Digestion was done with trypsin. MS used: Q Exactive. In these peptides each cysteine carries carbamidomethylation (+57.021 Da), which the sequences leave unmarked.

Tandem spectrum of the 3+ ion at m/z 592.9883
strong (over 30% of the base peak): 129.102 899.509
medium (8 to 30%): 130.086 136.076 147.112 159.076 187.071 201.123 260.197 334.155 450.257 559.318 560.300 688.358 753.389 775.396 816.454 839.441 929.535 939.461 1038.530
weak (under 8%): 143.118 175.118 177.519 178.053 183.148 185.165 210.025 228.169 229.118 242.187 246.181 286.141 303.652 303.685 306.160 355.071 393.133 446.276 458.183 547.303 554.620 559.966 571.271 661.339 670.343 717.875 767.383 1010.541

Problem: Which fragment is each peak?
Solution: 147.112: y1+; 246.181: y2+; 559.318: y5+; 688.358: y6+; 816.454: y7+; 929.535: y8+; 661.339: y11++; 717.875: y12++; 775.396: y13++; 839.441: y14++; 559.966: y14+++; 228.169: b2+; 129.102: y1-H2O+; 130.086: y1-NH3+; 670.343: y6-H2O+; 458.183: int DIND; 136.076: immonium Y; 560.300: y14+++ M+1

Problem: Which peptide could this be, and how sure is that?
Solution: VKDINDYLKEGQQVK
How sure: 0.99
Alternatives: none